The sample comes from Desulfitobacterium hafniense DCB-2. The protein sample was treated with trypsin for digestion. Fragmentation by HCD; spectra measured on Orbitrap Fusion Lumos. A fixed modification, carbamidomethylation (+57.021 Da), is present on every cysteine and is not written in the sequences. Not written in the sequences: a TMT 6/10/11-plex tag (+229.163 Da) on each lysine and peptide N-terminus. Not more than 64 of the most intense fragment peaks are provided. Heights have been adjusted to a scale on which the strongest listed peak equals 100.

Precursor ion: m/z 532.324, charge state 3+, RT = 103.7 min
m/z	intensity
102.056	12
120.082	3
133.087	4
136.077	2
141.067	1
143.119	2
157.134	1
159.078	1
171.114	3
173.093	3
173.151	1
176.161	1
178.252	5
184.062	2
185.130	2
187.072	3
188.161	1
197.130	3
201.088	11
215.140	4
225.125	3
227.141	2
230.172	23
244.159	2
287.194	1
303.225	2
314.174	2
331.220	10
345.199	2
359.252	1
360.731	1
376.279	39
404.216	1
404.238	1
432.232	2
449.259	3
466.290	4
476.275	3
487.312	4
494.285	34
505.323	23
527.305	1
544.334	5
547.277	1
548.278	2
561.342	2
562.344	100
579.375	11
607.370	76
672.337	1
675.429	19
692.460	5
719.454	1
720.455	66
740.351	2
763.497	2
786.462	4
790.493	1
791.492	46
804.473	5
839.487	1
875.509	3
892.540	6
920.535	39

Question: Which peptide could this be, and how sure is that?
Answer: TYLLAELGEK
Chance of being right: 99%

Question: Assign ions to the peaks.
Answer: 102.056 imm. E, 136.077 imm. Y, 143.119 internal LG-28, 157.134 internal LA-28, 159.078 internal GE-28, 171.114 internal LG, 173.093 internal AE-28, 185.130 internal LA, 187.072 internal GE, 201.088 internal AE, 230.172 whole tag, 244.159 y2-18^2+, 303.225 a1, 314.174 internal LAE, 331.220 b1, 359.252 y1-17, 376.279 y1, 466.290 a2, 476.275 b2-18, 487.312 y2-18, 494.285 b2, 505.323 y2, 544.334 y3-18, 562.344 y3, 579.375 a3, 607.370 b3, 675.429 y4, 692.460 a4, 720.455 b4, 763.497 a5, 786.462 y5-18, 791.492 b5, 804.473 y5, 875.509 y6, 892.540 a6, 920.535 b6

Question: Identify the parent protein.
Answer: Putative ATPase (Dhaf_0125, B8FZB1), residues 36 to 45.

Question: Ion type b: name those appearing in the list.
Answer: b1, b2, b3, b4, b5 and b6.

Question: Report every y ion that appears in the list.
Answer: y1, y2, y3, y4, y5 and y6.

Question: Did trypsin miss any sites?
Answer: None present.